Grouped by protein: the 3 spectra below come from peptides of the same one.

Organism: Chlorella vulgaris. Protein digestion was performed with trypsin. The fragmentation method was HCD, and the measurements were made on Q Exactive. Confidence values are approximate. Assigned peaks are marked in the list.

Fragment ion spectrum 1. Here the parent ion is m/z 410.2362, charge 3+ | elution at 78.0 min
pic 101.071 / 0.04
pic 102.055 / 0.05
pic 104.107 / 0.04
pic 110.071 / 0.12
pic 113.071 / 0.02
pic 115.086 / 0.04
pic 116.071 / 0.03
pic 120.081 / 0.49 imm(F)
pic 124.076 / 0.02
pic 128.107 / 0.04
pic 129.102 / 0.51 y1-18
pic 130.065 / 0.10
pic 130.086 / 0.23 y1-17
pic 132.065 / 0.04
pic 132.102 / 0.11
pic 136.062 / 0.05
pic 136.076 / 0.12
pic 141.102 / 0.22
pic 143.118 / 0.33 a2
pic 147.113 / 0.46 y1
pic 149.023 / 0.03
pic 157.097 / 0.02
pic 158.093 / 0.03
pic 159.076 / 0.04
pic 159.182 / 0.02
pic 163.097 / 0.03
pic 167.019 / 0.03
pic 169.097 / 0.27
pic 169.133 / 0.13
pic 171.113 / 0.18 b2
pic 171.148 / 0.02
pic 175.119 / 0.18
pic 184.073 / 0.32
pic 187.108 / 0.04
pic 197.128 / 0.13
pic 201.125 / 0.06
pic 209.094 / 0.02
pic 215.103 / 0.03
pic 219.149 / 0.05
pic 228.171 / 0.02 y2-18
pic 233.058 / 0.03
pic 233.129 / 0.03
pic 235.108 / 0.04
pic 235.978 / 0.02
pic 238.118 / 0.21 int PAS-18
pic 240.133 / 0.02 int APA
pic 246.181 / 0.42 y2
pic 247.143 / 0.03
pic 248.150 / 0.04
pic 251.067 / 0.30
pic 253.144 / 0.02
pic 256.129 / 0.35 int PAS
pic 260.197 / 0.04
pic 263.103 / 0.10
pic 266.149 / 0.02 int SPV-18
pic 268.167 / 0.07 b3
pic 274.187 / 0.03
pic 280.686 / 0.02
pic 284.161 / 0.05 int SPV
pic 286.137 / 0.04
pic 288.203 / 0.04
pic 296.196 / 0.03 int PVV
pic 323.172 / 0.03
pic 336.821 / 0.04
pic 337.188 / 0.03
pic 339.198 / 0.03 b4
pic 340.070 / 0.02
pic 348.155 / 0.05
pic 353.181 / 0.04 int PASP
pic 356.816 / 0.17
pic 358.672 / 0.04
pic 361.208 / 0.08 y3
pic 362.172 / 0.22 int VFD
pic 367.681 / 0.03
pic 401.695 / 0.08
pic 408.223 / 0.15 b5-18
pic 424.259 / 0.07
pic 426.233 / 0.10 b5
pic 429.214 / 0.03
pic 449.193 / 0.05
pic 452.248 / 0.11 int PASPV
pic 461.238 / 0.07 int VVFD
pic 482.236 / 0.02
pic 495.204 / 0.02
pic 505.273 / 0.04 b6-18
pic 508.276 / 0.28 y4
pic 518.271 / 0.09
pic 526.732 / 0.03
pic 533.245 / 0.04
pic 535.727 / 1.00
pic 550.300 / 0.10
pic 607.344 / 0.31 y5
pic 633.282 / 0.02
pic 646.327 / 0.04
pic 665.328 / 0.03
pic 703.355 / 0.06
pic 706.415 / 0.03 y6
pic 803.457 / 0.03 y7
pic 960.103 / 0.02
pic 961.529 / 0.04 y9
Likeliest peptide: VAPASPVVFDVK
Probability correct: 99%
Not ruled out: nothing close

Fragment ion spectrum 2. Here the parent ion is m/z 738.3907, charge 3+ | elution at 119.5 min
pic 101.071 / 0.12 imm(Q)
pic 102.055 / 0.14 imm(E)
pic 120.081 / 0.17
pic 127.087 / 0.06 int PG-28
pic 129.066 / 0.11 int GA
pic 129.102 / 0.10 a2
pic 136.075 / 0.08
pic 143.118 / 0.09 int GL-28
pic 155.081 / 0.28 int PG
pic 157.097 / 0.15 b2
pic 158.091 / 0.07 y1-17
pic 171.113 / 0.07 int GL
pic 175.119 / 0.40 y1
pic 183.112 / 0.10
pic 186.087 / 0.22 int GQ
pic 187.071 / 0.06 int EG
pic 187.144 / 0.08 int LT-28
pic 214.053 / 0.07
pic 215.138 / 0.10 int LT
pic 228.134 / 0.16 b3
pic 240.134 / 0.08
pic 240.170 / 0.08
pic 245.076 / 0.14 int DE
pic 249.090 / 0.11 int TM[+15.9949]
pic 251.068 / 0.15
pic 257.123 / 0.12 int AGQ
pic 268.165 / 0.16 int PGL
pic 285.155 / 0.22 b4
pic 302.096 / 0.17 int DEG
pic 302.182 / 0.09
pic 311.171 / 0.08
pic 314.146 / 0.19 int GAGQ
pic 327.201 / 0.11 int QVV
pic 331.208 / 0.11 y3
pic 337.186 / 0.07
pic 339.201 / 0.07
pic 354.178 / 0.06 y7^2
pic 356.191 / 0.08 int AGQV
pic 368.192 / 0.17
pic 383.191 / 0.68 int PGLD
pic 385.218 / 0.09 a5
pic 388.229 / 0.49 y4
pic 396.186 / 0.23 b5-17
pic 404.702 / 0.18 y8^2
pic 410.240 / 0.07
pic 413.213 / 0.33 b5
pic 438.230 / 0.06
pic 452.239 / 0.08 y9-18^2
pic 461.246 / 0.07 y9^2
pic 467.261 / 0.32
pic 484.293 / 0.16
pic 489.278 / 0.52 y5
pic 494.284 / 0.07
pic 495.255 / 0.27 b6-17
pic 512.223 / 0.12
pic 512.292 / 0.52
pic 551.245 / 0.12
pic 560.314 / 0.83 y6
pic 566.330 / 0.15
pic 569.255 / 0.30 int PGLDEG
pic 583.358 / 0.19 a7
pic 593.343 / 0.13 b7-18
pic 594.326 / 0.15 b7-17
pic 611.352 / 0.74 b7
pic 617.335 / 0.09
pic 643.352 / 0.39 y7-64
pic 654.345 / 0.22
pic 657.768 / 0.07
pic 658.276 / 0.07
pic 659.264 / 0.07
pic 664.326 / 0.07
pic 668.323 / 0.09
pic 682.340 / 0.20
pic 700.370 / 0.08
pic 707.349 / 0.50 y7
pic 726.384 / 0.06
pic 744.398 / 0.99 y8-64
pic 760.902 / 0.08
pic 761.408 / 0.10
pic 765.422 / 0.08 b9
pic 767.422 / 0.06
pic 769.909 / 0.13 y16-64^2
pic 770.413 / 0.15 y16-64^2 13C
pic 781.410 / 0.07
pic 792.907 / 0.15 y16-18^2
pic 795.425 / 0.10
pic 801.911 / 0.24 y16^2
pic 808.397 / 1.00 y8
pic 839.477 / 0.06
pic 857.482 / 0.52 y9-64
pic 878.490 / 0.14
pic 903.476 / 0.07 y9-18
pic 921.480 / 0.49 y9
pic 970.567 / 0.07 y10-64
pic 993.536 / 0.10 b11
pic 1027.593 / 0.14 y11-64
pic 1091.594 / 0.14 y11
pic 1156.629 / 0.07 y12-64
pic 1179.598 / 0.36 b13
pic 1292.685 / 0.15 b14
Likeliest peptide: VGAGQVVPGLDEGLLTM[+15.9949]ATGGVR
Probability correct: 99%
Not ruled out: nothing close

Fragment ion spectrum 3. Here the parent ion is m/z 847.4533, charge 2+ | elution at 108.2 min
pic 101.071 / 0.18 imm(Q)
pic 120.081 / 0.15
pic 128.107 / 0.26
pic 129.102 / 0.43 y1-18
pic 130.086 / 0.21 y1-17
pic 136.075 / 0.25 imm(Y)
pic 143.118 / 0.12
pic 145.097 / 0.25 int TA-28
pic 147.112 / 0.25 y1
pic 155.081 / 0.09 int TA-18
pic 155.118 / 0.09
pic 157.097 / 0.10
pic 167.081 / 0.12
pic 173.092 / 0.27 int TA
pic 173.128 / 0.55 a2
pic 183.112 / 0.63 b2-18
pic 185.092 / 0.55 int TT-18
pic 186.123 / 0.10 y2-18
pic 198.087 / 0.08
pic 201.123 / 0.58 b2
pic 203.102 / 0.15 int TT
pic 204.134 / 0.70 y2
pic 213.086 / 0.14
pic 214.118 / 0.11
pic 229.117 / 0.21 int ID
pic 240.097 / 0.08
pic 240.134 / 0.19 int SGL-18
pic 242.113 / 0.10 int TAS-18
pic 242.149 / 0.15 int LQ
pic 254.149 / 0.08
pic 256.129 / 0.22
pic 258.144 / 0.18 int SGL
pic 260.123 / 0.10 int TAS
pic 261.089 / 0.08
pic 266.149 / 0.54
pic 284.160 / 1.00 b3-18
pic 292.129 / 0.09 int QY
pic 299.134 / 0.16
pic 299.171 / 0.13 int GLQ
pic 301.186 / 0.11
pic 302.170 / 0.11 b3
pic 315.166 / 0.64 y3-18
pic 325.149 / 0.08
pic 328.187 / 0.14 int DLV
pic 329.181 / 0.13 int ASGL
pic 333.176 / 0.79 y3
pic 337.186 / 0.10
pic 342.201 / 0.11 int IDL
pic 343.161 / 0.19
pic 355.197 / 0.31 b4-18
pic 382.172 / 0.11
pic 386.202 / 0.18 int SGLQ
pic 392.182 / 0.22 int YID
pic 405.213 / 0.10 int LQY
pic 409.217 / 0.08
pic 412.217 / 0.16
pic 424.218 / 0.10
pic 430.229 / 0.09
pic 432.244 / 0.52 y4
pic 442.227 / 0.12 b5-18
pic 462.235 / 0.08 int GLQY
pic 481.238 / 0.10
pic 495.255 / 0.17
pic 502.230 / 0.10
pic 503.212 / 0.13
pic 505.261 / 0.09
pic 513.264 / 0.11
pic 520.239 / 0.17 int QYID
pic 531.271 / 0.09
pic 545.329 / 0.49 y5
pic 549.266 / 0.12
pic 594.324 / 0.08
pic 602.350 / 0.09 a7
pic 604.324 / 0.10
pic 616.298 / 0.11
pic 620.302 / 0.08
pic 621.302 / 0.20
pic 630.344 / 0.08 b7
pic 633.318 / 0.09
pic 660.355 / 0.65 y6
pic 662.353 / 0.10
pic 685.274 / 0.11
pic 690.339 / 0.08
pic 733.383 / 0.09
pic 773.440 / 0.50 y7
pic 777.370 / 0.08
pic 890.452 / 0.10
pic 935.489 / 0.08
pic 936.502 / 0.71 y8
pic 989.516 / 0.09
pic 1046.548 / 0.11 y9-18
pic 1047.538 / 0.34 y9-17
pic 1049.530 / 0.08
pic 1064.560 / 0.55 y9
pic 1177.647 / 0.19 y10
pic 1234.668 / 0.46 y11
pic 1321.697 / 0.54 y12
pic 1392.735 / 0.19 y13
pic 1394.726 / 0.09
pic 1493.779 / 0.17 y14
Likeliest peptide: VTTASGLQYIDLVEGK
Probability correct: 99%
Not ruled out: nothing close

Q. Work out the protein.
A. peptidylprolyl isomerase (D9Q98_002957, A0A9D4YZL8).

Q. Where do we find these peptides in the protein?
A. VTTASGLQYIDLVEGK (90-105), VGAGQVVPGLDEGLLTMATGGVR (143-165), VAPASPVVFDVK (188-199).

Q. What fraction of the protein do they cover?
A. Together they cover 51 out of 214 residues (24%).